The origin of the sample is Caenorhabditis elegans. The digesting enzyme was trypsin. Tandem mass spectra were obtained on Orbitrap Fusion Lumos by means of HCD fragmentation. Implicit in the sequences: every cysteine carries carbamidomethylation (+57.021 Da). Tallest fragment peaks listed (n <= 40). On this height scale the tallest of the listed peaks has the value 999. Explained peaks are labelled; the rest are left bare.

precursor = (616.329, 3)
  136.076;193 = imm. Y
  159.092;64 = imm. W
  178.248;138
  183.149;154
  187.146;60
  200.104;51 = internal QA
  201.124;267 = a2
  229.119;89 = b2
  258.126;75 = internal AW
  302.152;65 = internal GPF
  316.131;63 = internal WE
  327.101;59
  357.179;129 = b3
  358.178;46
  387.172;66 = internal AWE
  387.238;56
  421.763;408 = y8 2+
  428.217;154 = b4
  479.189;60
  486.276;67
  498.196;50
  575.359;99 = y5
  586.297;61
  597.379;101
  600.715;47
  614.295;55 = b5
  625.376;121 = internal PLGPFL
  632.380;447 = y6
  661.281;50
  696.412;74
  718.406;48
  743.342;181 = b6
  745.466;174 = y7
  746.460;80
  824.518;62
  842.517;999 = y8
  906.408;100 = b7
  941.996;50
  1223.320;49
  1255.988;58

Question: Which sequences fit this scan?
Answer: DIQAWEYVPLGPFLAK (prob. 0.99)

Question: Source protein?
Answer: Fumarylacetoacetase (fah-1, Q94272), residues 240 to 255.

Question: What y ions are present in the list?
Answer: y5, y6, y7 and y8.